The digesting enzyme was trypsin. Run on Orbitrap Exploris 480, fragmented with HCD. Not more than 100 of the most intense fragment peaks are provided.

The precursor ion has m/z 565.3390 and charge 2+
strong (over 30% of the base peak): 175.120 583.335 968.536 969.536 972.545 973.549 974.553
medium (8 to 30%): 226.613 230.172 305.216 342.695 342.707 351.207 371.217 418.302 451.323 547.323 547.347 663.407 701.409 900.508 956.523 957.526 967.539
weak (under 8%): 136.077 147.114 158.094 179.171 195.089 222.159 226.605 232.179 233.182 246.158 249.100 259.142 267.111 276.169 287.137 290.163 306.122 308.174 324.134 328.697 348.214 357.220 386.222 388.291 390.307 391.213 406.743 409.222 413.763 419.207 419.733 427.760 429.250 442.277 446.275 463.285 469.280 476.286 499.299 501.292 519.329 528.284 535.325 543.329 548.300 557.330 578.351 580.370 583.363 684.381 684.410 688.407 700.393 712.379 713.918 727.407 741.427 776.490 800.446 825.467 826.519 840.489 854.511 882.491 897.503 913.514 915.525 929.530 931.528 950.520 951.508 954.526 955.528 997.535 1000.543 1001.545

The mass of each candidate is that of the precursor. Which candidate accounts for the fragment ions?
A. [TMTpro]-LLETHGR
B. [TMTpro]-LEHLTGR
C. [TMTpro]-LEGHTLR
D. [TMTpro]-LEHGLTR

D, which is [TMTpro]-LEHGLTR. Tally of matched b and y ions: 3 for A, 7 for B, 7 for C and 12 for D.

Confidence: 99%
Identified fragments:
175.120	y1
276.169	y2
446.275	y4
583.335	y5
712.379	y6
418.302	b1
547.347	b2
684.410	b3
741.427	b4
371.217	b4^2+
854.511	b5
427.760	b5^2+
158.094	y1-NH3
259.142	y2-NH3
429.250	y4-NH3
469.280	b6-H2O^2+
390.307	a1
826.519	a5
306.122	int(EHG-H2O)
308.174	int(HGL)
324.134	int(EHG)
409.222	int(HGLT)
305.216	intact tag